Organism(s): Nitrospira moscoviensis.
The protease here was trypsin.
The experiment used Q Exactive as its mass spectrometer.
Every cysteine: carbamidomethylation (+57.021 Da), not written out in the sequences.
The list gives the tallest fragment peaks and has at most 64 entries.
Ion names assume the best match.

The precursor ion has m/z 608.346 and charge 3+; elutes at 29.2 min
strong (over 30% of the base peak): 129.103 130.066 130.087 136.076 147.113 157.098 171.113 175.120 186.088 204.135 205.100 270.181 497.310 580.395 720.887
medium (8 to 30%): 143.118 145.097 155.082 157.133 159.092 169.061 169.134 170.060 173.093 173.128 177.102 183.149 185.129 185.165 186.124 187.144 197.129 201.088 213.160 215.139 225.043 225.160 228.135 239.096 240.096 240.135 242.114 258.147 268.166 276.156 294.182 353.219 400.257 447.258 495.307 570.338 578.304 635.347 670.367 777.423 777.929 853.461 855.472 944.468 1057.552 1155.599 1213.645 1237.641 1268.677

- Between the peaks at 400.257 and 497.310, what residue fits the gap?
  The two peaks differ by 97.053; this matches proline (P), residue mass 97.053.

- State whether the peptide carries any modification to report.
  No modification to report.

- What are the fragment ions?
  129.103 → y1-18
130.087 → y1-17
143.118 → a2
147.113 → y1
171.113 → b2
186.124 → y2-18
204.135 → y2
270.181 → b3
294.182 → PPV internal
400.257 → y4
497.310 → y5
578.304 → y11(2+)
670.367 → y13(2+)
720.887 → y14(2+)
777.423 → y15(2+)
777.929 → y15(2+) isotope
855.472 → y17(2+)
1155.599 → y11
1268.677 → y12

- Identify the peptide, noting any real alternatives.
  1. IGVLTALGDRLGCPPVGK | 0.99